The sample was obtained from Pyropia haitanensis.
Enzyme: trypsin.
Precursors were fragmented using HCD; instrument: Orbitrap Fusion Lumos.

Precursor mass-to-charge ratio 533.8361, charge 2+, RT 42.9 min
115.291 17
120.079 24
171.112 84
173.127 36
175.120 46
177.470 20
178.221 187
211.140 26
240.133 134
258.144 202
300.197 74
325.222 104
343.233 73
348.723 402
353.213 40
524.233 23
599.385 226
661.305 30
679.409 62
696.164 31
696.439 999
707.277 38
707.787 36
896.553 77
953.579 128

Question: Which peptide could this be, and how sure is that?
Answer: LGSLPPLTIR (confident, 99%)

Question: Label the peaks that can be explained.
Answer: 171.11 [b2] | 175.12 [y1] | 240.13 [b3-H2O] | 258.14 [b3] | 300.20 [y5++] | 348.72 [y6++] | 353.21 [b4-H2O] | 599.39 [y5] | 679.41 [y6-NH3] | 696.44 [y6] | 896.55 [y8] | 953.58 [y9]

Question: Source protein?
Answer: Uncharacterized protein (I4F81_001470, A0ACC3BLM8, Pyropia yezoensis), residues 694 to 703.

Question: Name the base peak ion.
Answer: m/z 696.439 is labelled y6, which refers to the last 6 residues (PPLTIR), charge 1+.

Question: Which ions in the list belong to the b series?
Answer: b2 and b3.

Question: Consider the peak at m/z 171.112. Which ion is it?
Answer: m/z: 171.112 | Ion: b2 | Description: the first 2 residues (LG), charge 1+